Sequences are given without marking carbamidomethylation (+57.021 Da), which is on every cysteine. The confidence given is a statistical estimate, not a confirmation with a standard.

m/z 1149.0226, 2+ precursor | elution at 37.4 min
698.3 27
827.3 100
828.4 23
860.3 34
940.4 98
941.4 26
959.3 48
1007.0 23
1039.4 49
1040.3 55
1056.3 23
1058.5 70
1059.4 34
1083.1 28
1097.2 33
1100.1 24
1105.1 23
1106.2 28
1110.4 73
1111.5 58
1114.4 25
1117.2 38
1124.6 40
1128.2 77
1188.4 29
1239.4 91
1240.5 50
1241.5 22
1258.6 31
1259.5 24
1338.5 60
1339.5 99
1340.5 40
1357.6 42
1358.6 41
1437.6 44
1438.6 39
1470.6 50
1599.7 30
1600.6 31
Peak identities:
y6: 827.3
b13-H2O: 1339.5
y7: 940.4
y10: 1239.4
y9: 1110.4
b10: 1058.5
y11: 1338.5
y9 13C: 1111.5
b14: 1470.6
y10 13C: 1240.5
y8: 1039.4
b9: 959.3
y12: 1437.6
b13: 1357.6
b13 13C: 1358.6
b13-H2O 13C: 1340.5
y12 13C: 1438.6
b8: 860.3
b10 13C: 1059.4
b15 13C: 1600.6
b15: 1599.7
y5: 698.3
y18²⁺: 1056.3
y6 13C: 828.4
Call: DAVADCDLVVEAVLEQM[Oxidation]EM[Oxidation]K
Match probability: 90%
Mods: oxidation on M17 and oxidation on M19; Elemental formula: C94H157N23O37S3; Precursor mass error: +1.5 ppm; Backbone bonds with an ion: 9 of 19; Protein's organism: Eubacterium limosum; Stretches of unproven order: D1-A2, V3-L8, Q16-K20

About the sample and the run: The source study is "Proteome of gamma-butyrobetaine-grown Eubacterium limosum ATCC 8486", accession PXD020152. The sample derives from Eubacterium limosum. Sample conditions: strain: ATCC 8486; genome: CP019962.1; material: cells; treatment: gamma-butyrobetaine as growth substrate; dose: 50 mM; medium: defined anaerobic low salt medium. Digestion protease: trypsin. Spectra from Orbitrap Fusion. Low-resolution MS/MS; allow 0.5 m/z on fragment masses.